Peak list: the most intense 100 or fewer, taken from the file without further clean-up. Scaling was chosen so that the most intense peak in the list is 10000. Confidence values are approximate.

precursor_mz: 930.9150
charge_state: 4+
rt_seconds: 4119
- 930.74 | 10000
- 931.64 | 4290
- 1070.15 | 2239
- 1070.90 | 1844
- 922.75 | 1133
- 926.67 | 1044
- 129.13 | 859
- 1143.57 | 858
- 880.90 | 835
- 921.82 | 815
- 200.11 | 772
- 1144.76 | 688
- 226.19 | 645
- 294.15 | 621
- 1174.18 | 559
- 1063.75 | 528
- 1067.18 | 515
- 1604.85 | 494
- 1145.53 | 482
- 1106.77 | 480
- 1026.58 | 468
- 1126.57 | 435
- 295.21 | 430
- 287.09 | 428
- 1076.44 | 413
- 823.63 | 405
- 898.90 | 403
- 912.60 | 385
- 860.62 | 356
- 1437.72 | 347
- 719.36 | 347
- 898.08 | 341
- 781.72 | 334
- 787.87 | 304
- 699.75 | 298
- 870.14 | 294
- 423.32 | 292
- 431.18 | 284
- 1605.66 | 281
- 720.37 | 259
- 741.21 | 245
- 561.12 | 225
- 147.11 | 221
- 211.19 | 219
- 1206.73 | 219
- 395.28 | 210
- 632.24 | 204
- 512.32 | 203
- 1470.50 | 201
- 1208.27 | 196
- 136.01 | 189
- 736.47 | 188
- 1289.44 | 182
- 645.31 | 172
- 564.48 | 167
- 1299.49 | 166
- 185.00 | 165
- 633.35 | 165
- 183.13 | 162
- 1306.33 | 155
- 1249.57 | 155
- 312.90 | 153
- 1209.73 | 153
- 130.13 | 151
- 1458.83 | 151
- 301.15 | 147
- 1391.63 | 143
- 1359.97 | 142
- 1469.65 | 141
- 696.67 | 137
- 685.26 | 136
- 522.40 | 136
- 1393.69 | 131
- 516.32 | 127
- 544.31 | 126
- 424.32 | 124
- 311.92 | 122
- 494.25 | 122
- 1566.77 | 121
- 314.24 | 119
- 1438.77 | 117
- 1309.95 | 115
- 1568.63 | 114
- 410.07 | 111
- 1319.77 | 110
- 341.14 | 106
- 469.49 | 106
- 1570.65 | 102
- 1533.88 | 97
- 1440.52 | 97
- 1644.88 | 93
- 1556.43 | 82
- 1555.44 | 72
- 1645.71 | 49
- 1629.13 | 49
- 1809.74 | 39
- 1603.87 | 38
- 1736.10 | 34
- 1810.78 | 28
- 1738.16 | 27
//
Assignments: 926.67 = p-H2O⁴⁺; 129.13 = y(1)-H2O; 880.90 = y(22)-H2O³⁺; 200.11 = b(2); 294.15 = y(2); 1063.75 = b(10); 1067.18 = b(19)-H2O²⁺; 1026.58 = b(18)²⁺; 287.09 = b(3); 1076.44 = b(19)²⁺; 431.18 = y(3); 147.11 = y(1); 512.32 = b(5); 136.01 = Y immonium; 736.47 = y(12)²⁺; 1289.44 = b(12)-H2O; 183.13 = b(2)-NH3; 1458.83 = y(24)²⁺; 544.31 = y(4); 494.25 = b(5)-H2O; 1570.65 = y(13)
Matches: {"AKSPQPPVEEEDEHFDDTVVCLDTYNCDLHFK": "99%"}
PTMs: none | Theoretical neutral mass: 3719.6396 Da | Mass error: -2.3 ppm | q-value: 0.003 | Protein match: Heterogeneous nuclear ribonucleoprotein U (Hnrnpu, Q8VEK3) | Position in protein: 245-276

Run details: The sample analysed here came from Mus musculus. Digested with trypsin. MS/MS on Orbitrap Fusion, fragmentation by HCD. Fragment masses are of low resolution, good to about 0.5 m/z.